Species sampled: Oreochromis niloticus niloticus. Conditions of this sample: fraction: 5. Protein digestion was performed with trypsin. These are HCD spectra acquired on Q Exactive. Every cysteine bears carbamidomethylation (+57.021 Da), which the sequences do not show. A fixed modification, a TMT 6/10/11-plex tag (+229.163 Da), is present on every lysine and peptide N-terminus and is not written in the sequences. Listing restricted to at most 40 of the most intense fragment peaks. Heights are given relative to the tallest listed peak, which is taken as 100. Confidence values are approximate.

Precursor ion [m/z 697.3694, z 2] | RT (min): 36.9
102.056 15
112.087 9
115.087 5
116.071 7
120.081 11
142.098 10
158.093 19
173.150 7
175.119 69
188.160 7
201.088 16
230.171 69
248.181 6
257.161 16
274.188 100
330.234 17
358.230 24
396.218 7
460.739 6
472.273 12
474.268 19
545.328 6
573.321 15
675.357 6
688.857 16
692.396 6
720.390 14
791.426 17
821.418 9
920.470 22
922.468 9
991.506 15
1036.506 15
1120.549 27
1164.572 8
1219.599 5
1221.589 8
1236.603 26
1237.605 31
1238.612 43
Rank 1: QNTFAEAEVR (prob. 0.99)
Modifications: only the fixed ones
Molecular formula: C57[13C]4H97N16[15N]O20
Calculated mass: 1392.7200 Da
Error: +3.0 ppm
Share of listed intensity explained: 76%
Protein match: DNA replication licensing factor MCM3 (MCM3, A0A669DFD9)
Location: 786-795
Residues the ladder does not order: none
What each peak is: {"102.056": "Imm-E", "112.087": "Imm-R-NH3", "120.081": "Imm-F", "158.093": "y1-NH3", "175.119": "y1", "201.088": "int(AE)", "230.171": "tag ion", "257.161": "y2-NH3", "274.188": "y2", "330.234": "a1", "358.230": "b1", "472.273": "b2", "474.268": "y4", "545.328": "a3", "573.321": "b3", "688.857": "precursor-NH3++", "692.396": "a4", "720.390": "b4", "791.426": "b5", "821.418": "y7", "920.470": "b6", "922.468": "y8", "991.506": "b7", "1036.506": "y9", "1120.549": "b8"}